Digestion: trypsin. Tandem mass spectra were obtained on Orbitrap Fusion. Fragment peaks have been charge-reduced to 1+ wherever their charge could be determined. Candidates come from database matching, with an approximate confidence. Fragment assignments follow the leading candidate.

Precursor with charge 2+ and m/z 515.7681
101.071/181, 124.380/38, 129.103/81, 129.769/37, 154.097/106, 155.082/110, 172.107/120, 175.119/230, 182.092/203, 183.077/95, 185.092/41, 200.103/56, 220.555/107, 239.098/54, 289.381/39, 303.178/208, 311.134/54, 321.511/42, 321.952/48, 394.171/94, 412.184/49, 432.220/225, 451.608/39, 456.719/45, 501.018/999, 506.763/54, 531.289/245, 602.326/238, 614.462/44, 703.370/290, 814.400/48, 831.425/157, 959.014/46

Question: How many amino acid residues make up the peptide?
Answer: It has 10 residues.

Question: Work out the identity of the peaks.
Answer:
703.370	y7
531.289	y5
602.326	y6
175.119	y1
432.220	y4
303.178	y3
182.092	b2-H2O
101.071	a1
831.425	y8
172.107	a2
183.077	b2-NH3
200.103	b2
311.134	b3-NH3
506.763	precursor-H2O^2
412.184	b4-NH3
814.400	y8-NH3

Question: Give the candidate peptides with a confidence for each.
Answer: QAQTAVEGAR (99%)

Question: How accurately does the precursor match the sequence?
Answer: Theoretical m/z = 515.7674, thus error = +1.3 ppm.

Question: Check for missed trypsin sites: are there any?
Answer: No, none.

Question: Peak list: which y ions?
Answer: y1, y3, y4, y5, y6, y7 and y8.

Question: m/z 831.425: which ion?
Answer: The peak at m/z 831.425 belongs to y8, i.e. the last 8 residues (QTAVEGAR), charge 1+.